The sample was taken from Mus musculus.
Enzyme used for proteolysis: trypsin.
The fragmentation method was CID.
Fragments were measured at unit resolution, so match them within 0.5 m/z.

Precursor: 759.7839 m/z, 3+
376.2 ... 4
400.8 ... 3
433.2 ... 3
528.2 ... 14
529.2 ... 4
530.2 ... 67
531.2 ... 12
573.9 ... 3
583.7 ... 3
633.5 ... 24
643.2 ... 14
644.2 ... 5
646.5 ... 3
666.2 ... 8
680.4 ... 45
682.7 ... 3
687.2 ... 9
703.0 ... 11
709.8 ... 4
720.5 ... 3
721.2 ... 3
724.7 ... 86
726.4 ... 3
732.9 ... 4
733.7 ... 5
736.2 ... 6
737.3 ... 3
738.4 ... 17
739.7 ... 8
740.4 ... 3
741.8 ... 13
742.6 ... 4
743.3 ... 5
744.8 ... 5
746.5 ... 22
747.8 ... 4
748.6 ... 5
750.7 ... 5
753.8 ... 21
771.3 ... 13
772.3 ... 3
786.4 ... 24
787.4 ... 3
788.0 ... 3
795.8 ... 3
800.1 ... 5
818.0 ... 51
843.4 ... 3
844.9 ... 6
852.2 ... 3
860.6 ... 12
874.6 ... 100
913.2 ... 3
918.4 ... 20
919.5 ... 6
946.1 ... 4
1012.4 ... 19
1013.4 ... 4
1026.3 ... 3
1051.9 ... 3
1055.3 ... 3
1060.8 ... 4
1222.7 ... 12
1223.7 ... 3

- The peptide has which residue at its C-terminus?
  The residue is lysine (K).

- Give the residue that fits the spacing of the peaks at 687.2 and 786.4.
  Delta = 99.2; match: valine (V) (residue mass 99.1).

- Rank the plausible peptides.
  (+229.16)-GTSIVVPEPLHFQLPGK(+229.16) - 99%

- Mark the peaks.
    874.6 b14^2
  530.2 y3
  818.0 b13^2
  680.4 b11^2
  633.5 y9^2
  786.4 b6
  746.5 y11^2
  918.4 y6
  1012.4 b8
  528.2 y7^2
  643.2 y4
  771.3 y5
  531.2 y3 isotope
  1222.7 b10
  687.2 b5
  919.5 y6 isotope
  644.2 y4 isotope
  376.2 y1
  1013.4 b8 isotope
  1223.7 b10 isotope
  787.4 b6 isotope
  433.2 y2
  772.3 y5 isotope
  795.8 y12^2

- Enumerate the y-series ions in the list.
  y1, y2, y3, y4, y5, y6, y7, y9, y11 and y12.

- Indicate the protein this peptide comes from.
  Ufm1-specific protease 2 (Ufsp2, Q99K23), residues 182 to 198.